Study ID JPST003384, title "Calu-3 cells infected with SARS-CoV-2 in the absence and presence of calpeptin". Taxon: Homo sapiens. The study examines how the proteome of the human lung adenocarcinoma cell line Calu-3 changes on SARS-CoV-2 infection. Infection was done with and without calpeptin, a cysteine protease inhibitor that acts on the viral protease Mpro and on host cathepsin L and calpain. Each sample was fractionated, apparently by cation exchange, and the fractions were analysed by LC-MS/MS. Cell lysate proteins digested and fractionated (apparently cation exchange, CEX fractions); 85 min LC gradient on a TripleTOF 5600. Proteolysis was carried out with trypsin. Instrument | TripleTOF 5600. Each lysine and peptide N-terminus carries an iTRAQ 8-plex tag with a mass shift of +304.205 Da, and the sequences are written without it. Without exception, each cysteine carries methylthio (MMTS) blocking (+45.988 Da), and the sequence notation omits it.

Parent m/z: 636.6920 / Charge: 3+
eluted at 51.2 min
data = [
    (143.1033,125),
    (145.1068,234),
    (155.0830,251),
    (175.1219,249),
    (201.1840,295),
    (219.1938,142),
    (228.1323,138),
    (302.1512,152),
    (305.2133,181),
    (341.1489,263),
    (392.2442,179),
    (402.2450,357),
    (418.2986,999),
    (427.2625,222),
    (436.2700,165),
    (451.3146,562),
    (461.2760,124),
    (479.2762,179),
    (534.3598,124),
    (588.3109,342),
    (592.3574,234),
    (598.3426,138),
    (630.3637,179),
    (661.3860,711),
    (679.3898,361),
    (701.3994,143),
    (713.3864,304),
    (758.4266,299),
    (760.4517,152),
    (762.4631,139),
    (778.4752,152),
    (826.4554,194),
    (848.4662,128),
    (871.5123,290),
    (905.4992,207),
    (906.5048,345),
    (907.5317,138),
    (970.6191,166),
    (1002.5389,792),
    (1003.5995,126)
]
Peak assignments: 155.08: int(PG), 175.12: y(1), 228.13: int(VQ), 302.15: int(PGF), 305.21: tag ion, 392.24: b(1), 402.25: y(3), 479.28: b(2), 588.31: y(5), 592.36: b(3), 661.39: b(4)-H2O, 679.39: b(4), 701.40: y(6), 760.45: b(5)-H2O, 778.48: b(5), 848.47: y(7), 905.50: y(8), 906.50: b(6), 1002.54: y(9)
Proposed peptides: {"SSLSVQPGFLADLNR": "fairly high, 90%"}
Chemical formula: C77[13C]7H138N23[15N]O26 | Error: +6.4 ppm | Bond coverage: 12 of 14 | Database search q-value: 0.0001 | From protein: Ras-associated and pleckstrin homology domains-containing protein 1 (RAPH1, Q70E73) | Protein positions: 1157-1171 | Precursor neutral mass: 1907.054 Da | Stretches of unproven order: A11-D12, L13-N14